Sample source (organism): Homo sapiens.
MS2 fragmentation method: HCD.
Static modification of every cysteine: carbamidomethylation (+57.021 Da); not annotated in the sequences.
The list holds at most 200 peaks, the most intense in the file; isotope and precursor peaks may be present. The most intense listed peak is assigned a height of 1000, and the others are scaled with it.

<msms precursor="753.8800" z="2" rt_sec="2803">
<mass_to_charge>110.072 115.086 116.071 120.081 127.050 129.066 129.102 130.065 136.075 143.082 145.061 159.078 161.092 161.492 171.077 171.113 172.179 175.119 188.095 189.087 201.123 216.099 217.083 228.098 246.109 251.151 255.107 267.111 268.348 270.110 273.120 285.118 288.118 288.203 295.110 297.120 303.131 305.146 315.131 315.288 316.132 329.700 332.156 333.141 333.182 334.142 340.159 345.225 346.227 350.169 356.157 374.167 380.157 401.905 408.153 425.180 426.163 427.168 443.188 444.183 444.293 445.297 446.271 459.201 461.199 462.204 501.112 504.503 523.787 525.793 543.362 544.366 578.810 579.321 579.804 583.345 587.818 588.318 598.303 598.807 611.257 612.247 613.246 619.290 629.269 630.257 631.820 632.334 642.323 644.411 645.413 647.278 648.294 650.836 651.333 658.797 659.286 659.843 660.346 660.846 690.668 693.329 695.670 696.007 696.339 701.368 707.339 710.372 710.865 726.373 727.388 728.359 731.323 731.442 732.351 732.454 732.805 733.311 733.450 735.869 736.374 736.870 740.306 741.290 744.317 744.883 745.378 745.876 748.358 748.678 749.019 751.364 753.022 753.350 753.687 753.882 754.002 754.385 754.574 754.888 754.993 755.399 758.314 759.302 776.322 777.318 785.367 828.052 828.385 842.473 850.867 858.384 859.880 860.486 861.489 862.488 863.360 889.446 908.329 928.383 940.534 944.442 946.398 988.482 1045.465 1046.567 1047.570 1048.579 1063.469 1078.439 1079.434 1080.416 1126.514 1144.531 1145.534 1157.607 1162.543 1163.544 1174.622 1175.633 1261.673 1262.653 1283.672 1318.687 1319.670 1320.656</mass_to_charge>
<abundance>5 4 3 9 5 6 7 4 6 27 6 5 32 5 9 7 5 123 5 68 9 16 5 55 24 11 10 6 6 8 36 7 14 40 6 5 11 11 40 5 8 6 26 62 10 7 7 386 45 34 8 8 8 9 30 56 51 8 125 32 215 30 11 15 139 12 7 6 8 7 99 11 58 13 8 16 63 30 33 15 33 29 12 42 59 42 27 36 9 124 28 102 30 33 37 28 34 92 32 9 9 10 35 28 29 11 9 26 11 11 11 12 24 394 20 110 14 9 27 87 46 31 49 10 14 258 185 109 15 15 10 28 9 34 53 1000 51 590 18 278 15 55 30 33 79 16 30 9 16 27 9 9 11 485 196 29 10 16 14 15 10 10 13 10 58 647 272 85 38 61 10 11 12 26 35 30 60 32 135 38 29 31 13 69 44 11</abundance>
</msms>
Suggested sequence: STGSQWESTVVGLR, 99%
Elemental formula: C64H103N19O23
Calculated monoisotopic mass: 1505.7474 Da
Mass error: -1.3 ppm
Explained intensity: 78%
Bond coverage: 13 of 13
Protein match: Protein HIRA (HIRA, P54198)
Residues: 969-982
Organism: Homo sapiens
Stretches of unproven order: none
Annotated peaks:
internal GS-H2O 127.050
internal GS 145.061
internal TG 159.078
a2 161.092
b2-H2O 171.077
internal GL 171.113
y1 175.119
b2 189.087
internal TV 201.123
internal SQ 216.099
internal ES 217.083
b3-H2O 228.098
b3 246.109
internal GSQ-H2O 255.107
internal GSQ 273.120
y2 288.203
a4 305.146
b4-H2O 315.131
internal WE 316.132
b4 333.141
b4 iso1 334.142
y3 345.225
y3 iso1 346.227
internal TGSQ 374.167
b5-H2O 443.188
y4 444.293
y4 iso1 445.297
internal GSQW 459.201
b5 461.199
b5 iso1 462.204
y9 2+ 523.787
y5 543.362
y5 iso1 544.366
y10-H2O 2+ 578.810
y10 2+ 587.818
y10 2+ iso1 588.318
b6-H2O 629.269
b6-NH3 630.257
y6 644.411
y6 iso1 645.413
b6 647.278
y12-H2O 2+ 650.836
y12-NH3 2+ 651.333
y12 2+ 659.843
y12 2+ iso1 660.346
y12 2+ iso2 660.846
y13 2+ 710.372
y7 731.442
p-H2O 2+ 744.883
p-H2O 2+ iso1 745.378
p-H2O 2+ iso2 745.876
p 2+ 753.882
p 2+ iso1 754.385
p 2+ iso2 754.888
b7-H2O 758.314
b7-NH3 759.302
b7 776.322
y8-H2O 842.473
y8 860.486
y8 iso1 861.489
y8 iso2 862.488
b8 863.360
b9-H2O 946.398
b10-H2O 1045.465
y9 1046.567
y9 iso1 1047.570
y9 iso2 1048.579
b10 1063.469
b11-H2O 1144.531
b11-H2O iso1 1145.534
y10-NH3 1157.607
b11 1162.543
b11 iso1 1163.544
y10 1174.622
y10 iso1 1175.633
y12 1318.687